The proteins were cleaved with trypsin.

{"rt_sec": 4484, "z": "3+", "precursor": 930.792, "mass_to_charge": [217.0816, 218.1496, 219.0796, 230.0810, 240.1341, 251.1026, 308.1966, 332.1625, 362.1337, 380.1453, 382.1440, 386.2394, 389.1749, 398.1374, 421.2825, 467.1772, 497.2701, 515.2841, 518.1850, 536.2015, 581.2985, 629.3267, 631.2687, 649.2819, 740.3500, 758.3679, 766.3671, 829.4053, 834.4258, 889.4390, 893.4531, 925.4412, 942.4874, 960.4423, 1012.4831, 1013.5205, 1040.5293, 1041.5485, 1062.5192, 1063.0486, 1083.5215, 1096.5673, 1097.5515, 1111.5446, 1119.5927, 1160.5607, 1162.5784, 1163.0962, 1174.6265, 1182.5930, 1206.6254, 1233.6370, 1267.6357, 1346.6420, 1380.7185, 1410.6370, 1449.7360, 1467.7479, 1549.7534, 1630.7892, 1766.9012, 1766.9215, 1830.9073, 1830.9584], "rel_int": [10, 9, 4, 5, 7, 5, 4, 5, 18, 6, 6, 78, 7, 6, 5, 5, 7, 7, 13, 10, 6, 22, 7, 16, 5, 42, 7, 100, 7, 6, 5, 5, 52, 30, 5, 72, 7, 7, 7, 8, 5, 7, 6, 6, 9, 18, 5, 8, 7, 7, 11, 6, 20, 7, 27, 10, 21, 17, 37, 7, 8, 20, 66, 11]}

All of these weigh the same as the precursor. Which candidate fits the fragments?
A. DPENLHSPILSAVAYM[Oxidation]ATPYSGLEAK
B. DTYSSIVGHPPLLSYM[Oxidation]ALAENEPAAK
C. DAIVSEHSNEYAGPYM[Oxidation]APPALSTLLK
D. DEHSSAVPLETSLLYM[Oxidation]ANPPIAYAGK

Final answer: B, DTYSSIVGHPPLLSYM[Oxidation]ALAENEPAAK. Matched ions (b and y): 4 for A, 17 for B, 0 for C and 0 for D.

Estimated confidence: confident, 99%
Peak annotations:
y2	218.1496
y4	386.2394
y5	515.2841
y6	629.3267
y7	758.3679
y8	829.4053
y9	942.4874
y10	1013.5205
y11	1160.5607
b2	217.0816
b3	380.1453
b4	467.1772
b7	766.3671
b9	960.4423
b12	1267.6357
b13	1380.7185
b14	1467.7479
y5-H2O	497.2701
y7-H2O	740.3500
y11-CH4SO	1096.5673
y17-CH4SO	1766.9215
b3-H2O	362.1337
b5-H2O	536.2015
b6-H2O	649.2819
b14-H2O	1449.7360
internal-M[Oxidation]A	219.0796
internal-PAA	240.1341
internal-YS	251.1026
internal-PPL	308.1966
internal-M[Oxidation]AL	332.1625
internal-YM[Oxidation]A	382.1440
internal-SYM[Oxidation]	398.1374
internal-PPLL	421.2825